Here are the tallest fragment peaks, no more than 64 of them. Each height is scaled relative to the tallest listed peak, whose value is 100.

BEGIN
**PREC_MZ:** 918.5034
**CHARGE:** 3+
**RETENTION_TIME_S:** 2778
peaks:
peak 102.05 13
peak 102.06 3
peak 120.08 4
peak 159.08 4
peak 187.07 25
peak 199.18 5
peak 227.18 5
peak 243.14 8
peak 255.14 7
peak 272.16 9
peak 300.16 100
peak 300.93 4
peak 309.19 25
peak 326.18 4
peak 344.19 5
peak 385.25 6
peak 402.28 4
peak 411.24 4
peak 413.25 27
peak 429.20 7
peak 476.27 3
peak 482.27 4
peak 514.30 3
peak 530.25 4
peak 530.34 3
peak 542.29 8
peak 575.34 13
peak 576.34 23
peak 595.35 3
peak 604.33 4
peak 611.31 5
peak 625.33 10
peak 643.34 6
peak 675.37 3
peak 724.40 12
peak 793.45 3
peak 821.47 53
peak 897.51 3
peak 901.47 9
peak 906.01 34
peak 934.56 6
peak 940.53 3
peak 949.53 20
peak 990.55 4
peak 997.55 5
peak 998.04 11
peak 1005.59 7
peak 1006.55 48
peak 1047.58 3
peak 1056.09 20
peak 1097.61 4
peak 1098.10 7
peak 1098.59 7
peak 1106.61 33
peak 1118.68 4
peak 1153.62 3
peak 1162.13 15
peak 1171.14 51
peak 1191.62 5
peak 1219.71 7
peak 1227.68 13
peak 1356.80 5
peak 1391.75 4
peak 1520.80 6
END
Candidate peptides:
1. DALIETVNSPQGTAHTLAIPGHQIAAK - very high
Mods: none
Precursor mass error: +13.6 ppm
Bonds covered: 16 of 26
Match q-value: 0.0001
Measured neutral mass: 2752.488 Da
Order taken from the database: D1-A2, P10-Q11, G12-A14, H15-T16, P20-H22, I24-K27
Explained peaks:
402.28 y4
530.34 y5
821.47 y8
411.24 y8(2+)
934.56 y9
1005.59 y10
1118.68 y11
1356.80 y13
793.45 y16(2+)
906.01 y18(2+)
949.53 y19(2+)
1006.55 y20(2+)
1056.09 y21(2+)
1106.61 y22(2+)
1171.14 y23(2+)
1227.68 y24(2+)
187.07 b2
300.16 b3
413.25 b4
542.29 b5
643.34 b6
385.25 y4-NH3
897.51 y18-NH3(2+)
940.53 y19-H2O(2+)
997.55 y20-H2O(2+)
998.04 y20-NH3(2+)
1047.58 y21-NH3(2+)
1097.61 y22-H2O(2+)
1098.10 y22-NH3(2+)
1162.13 y23-H2O(2+)
625.33 b6-H2O
724.40 b7-H2O
901.47 b18-H2O(2+)
159.08 a2
272.16 a3
514.30 a5
199.18 int. LI-CO
227.18 int. LI
243.14 int. IE
326.18 int. IET-H2O
344.19 int. IET
604.33 int. PGHQIA

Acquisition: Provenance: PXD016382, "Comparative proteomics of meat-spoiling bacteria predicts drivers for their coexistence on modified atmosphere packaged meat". The proteins had been digested by trypsin. The fragmentation method was HCD, and the measurements were made on Q Exactive HF-X.